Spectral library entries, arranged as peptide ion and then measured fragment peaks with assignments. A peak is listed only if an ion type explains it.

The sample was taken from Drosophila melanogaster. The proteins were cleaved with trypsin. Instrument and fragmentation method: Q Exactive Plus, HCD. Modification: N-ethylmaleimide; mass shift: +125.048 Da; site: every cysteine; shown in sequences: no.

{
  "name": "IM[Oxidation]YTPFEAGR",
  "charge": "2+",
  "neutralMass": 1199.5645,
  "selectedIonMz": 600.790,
  "data": [[84.045,2.9,"immonium E-18"],[86.097,65.7,"immonium L/I"],[102.056,4.0,"immonium E"],[120.081,3.2,"immonium F"],[136.076,6.7,"immonium Y"],[158.092,2.0,"y1-17"],[175.119,8.1,"y1"],[197.129,19.2,"b2-64"],[261.127,68.3,"b2"],[265.119,3.4,"internal YT"],[283.112,4.6,"internal M[Oxidation]Y-28"],[303.178,10.0,"y3"],[311.106,9.3,"internal M[Oxidation]Y"],[338.674,6.1,"y6^2"],[360.192,4.2,"b3-64"],[394.144,2.4,"internal M[Oxidation]YT-18"],[412.154,8.9,"internal M[Oxidation]YT"],[424.190,11.5,"b3"],[432.222,3.5,"y4"],[461.725,2.6,"y8-18^2"],[512.250,2.9,"y9-64^2"],[525.239,3.8,"b4"],[535.242,5.3,"y9-18^2"],[544.247,5.3,"y9^2"],[568.791,16.4,"parent-64^2"],[579.289,2.4,"y5"],[591.783,2.9,"parent-18^2"],[676.342,85.3,"y6"],[759.379,3.0,"y7-18"],[777.390,28.0,"y7"],[922.439,4.8,"y8-18"],[940.452,100.0,"y8"],[1023.495,5.3,"y9-64"],[1087.484,4.8,"y9"]]
}
Match confidence: confident

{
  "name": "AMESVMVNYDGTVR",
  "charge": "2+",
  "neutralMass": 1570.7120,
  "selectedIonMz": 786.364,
  "data": [[136.076,44.9,"immonium Y"],[175.090,38.4,"a2"],[175.119,48.8,"y1"],[203.085,35.6,"b2"],[332.128,14.5,"b3"],[401.149,17.0,"b4-18"],[432.256,26.5,"y4"],[500.218,18.1,"b5-18"],[547.285,13.7,"y5"],[710.348,14.5,"y6"],[824.390,65.3,"y7"],[923.458,55.6,"y8"],[1054.498,100.0,"y9"],[1153.566,19.2,"y10"],[1240.594,23.8,"y11"]]
}
Match confidence: confident

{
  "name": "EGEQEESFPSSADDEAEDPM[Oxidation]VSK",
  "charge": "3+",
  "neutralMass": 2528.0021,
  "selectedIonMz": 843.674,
  "data": [[185.092,8.9,"internal PS"],[187.072,13.2,"b2"],[234.145,30.2,"y2"],[240.098,7.8,"internal EQ-18"],[245.077,9.8,"internal DE"],[245.096,11.4,"internal PM[Oxidation]"],[258.109,21.1,"internal EQ"],[289.154,7.6,"y5^2"],[298.104,8.1,"b3-18"],[315.130,11.6,"internal GEQ"],[333.214,13.4,"y3"],[342.129,8.0,"internal EDP"],[360.104,10.4,"internal DDE"],[387.152,12.6,"internal EQE"],[426.162,11.0,"b4-18"],[431.142,7.6,"internal ADDE"],[431.198,8.4,"internal PM[Oxidation]VS"],[444.172,11.4,"b4"],[458.188,27.2,"internal PSSAD"],[513.305,25.8,"y5-64"],[555.206,24.3,"b5-18"],[573.215,33.9,"b5"],[577.302,100.0,"y5"],[628.332,7.6,"y6-64"],[684.249,19.4,"b6-18"],[692.329,41.3,"y6"],[702.260,46.7,"b6"],[757.371,12.3,"y7-64"],[771.285,11.0,"b7-18"],[797.332,90.2,"y15^2"],[821.370,55.6,"y7"],[828.410,16.4,"y8-64"],[870.862,8.5,"y16^2"],[892.410,72.9,"y8"],[918.346,47.5,"b8-18"],[936.356,63.7,"b8"],[1021.455,23.0,"y9"],[1136.480,31.8,"y10"],[1187.506,8.0,"y11-64"],[1251.504,21.4,"y11"]]
}
Match confidence: confident